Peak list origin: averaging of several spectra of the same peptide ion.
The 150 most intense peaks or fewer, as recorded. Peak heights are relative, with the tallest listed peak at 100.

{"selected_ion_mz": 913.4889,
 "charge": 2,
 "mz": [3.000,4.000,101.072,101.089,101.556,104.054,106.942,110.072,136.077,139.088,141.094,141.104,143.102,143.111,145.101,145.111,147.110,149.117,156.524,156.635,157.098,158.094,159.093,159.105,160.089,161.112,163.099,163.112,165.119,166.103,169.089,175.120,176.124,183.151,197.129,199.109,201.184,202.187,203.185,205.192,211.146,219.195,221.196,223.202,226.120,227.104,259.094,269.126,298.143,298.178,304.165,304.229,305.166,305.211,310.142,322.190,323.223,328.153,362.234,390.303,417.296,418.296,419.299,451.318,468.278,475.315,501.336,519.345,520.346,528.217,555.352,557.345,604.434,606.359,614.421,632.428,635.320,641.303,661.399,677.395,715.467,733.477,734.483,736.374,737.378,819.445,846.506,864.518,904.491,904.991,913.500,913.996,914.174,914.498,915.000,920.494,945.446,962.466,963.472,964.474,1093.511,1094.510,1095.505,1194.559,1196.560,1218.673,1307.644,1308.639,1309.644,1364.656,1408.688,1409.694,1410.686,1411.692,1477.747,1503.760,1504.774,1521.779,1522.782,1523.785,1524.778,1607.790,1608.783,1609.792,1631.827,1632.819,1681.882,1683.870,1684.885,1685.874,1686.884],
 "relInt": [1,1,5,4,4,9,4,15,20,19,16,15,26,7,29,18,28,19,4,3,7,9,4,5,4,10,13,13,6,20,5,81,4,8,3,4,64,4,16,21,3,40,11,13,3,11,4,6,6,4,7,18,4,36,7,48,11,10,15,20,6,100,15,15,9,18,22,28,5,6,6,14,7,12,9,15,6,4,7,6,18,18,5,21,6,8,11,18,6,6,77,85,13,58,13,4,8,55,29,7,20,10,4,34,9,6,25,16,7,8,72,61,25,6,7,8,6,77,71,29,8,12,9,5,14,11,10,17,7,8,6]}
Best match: (+304.21)-LTLTMPETMSIER (prob. 99%)
Modifications: an iTRAQ 8-plex tag on the N-terminus | Formula: C71[13C]7H136N19[15N]O25S2 | Theoretical neutral mass: 1824.9632 Da | Intensity explained: 50% | From protein: Cysteine synthase A (cysK, P0ABK5) | Location: 88-100 | Order not shown by the fragments: P6-E7, M9-I11
Annotation:
Imm-M	104.054
y1-NH3	158.094
y1	175.120
y1 iso1	176.124
y2	304.165
intact tag	305.211
internal PET-H2O	310.142
internal PET	328.153
a1	390.303
b1	418.296
b1 iso1	419.299
b2-H2O	501.336
b2	519.345
b2 iso1	520.346
a3	604.434
b3-H2O	614.421
b3	632.428
y5	635.320
b4-H2O	715.467
b4	733.477
b4 iso1	734.483
y6	736.374
y6 iso1	737.378
b5-H2O	846.506
b5	864.518
precursor-H2O++	904.491
precursor-H2O++ iso1	904.991
precursor++	913.500
precursor++ iso1	913.996
precursor++ iso2	914.498
precursor++ iso3	915.000
y8-NH3	945.446
y8	962.466
y8 iso1	963.472
y8 iso2	964.474
y9	1093.511
y9 iso1	1094.510
y9 iso2	1095.505
y10	1194.559
y11	1307.644
y11 iso1	1308.639
y11 iso2	1309.644
y12	1408.688
y12 iso1	1409.694
y12 iso2	1410.686
y12 iso3	1411.692

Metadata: The biological source of the sample is Escherichia coli. Which fragmentation method? HCD.